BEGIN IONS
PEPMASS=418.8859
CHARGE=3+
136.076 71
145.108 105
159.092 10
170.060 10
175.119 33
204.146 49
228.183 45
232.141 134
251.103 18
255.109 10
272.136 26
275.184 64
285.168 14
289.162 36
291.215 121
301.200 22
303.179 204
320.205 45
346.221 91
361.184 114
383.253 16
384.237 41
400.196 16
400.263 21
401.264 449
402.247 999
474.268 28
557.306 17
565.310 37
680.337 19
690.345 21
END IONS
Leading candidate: [iTRAQ4plex]-TDLTDYLNR (99%)
Molecular formula: C51[13C]3H87N14[15N]O19; Precursor error: -1.2 ppm; Matched intensity: 54%; Bonds covered: 7 of 8; Source protein: Cytochrome b-c1 complex subunit 1, mitochondrial (Uqcrc1, Q9CZ13); Taxon: Mus musculus; Observed mass: 1253.636 Da; Residues the ladder does not order: T1-D2
Annotated peaks: 136.076 (imm(Y)), 145.108 (whole tag), 175.119 (y1+), 272.136 (y2-NH3+), 289.162 (y2+), 361.184 (b2+), 384.237 (y3-H2O+), 402.247 (y3+), 474.268 (b3+), 557.306 (b4-H2O+), 565.310 (y4+), 680.337 (y5+), 690.345 (b5+)

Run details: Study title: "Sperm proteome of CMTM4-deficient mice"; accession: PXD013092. The sample under study is from Mus musculus. Recorded for this sample: material: sperm; itraq mix: Cmtm4 knockout and wild type. The enzyme used for digestion was trypsin. Instrument used: Q Exactive.